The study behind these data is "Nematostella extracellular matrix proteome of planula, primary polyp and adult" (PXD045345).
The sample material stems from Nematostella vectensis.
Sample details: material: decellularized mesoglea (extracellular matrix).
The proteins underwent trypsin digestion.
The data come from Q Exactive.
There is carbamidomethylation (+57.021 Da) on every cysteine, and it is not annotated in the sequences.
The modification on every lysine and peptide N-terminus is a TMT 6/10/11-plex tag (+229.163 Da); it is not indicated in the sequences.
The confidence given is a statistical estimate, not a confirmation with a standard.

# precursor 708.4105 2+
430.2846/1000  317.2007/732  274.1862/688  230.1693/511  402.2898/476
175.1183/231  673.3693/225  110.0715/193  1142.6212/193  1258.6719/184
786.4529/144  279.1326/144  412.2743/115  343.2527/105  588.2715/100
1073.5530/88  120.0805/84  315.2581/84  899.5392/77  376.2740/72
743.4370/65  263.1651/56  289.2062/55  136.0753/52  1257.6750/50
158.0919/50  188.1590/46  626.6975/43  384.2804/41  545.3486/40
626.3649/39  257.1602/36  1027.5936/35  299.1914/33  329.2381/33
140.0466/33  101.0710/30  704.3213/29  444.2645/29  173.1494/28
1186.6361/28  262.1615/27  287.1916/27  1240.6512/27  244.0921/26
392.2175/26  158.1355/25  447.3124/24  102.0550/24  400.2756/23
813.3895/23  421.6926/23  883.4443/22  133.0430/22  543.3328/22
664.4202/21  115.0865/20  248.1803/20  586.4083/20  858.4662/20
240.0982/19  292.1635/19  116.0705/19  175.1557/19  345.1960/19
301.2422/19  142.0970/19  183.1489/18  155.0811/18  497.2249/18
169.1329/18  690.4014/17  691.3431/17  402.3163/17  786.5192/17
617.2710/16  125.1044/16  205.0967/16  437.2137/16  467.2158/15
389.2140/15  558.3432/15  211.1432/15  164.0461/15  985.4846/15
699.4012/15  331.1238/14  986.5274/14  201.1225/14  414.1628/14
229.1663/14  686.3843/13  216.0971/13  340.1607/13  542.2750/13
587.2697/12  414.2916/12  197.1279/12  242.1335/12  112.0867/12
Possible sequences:
  ISQDLIQDVR (probable)
Mods: only the fixed ones
Elemental formula: C58[13C]4H107N16[15N]O20
Theoretical neutral mass: 1414.7983 Da
Explained intensity: 58%
Backbone bonds with an ion: 9 of 9
Protein match: Uncharacterized protein (NEMVEDRAFT_v1g211304, A7SF37)
Location: 1096-1105
Observed mass: 1414.806 Da
Fragment ions: [(101.0710, "Q immonium"), (112.0867, "R-NH3 immonium"), (158.0919, "y1-NH3"), (175.1183, "y1"), (216.0971, "internal SQ"), (230.1693, "tag ion"), (244.0921, "internal QD"), (257.1602, "y2-NH3"), (274.1862, "y2"), (315.2581, "a1"), (331.1238, "internal SQD"), (343.2527, "b1"), (389.2140, "y3"), (402.2898, "a2"), (412.2743, "b2-H2O"), (430.2846, "b2"), (558.3432, "b3"), (673.3693, "b4"), (699.4012, "precursor-H2O²⁺"), (743.4370, "y6"), (786.4529, "b5"), (858.4662, "y7"), (899.5392, "b6"), (986.5274, "y8"), (1027.5936, "b7"), (1073.5530, "y9"), (1142.6212, "b8")]